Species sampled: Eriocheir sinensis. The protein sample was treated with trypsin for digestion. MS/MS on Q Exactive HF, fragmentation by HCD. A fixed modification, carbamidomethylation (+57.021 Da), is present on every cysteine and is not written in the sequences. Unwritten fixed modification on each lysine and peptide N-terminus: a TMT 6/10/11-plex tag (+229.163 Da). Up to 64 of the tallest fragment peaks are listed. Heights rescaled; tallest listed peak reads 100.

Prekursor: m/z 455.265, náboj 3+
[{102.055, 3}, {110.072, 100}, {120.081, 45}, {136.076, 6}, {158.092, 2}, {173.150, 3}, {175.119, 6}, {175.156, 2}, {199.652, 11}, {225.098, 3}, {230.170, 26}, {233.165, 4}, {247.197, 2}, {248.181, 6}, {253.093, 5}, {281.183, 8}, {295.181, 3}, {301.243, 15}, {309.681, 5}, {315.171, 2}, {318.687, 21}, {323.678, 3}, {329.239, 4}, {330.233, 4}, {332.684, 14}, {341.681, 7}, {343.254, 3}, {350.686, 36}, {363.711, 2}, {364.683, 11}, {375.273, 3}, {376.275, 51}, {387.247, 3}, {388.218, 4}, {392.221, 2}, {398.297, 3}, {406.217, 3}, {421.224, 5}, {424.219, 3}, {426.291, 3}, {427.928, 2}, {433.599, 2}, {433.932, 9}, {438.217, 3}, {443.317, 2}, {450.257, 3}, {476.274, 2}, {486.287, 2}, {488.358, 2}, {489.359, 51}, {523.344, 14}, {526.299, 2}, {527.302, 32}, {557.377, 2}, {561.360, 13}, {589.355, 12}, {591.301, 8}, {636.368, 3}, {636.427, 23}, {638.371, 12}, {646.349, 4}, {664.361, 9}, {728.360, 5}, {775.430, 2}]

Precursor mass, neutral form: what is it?
The neutral mass is 1362.773 Da, from (m/z − 1.00728) × 3.

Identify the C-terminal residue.
K, lysine.

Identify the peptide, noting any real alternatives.
VM(+15.99)DHFIK (confident, 98%)

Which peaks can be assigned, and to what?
{"110.072": "immonium H", "376.275": "y1", "489.359": "y2", "120.081": "immonium F", "527.302": "b3-CH4SO", "230.170": "whole tag", "636.427": "y3", "301.243": "a1", "364.683": "b4^2+", "664.361": "b4-CH4SO", "433.932": "p-CH4SO^3+", "591.301": "b3", "253.093": "internal-DH", "728.360": "b4", "329.239": "b1", "438.217": "b5^2+", "387.247": "y4^2+", "225.098": "internal-DH-CO", "476.274": "b2"}

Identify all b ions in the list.
b1, b2, b3, b4 and b5.

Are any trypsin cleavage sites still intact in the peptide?
Missed cleavages: none.

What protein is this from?
Heat shock protein 70 cognate 3 (HSC70-3, A0A158SHM1), residues 261 to 267; it is shared, with other genes numbering 1.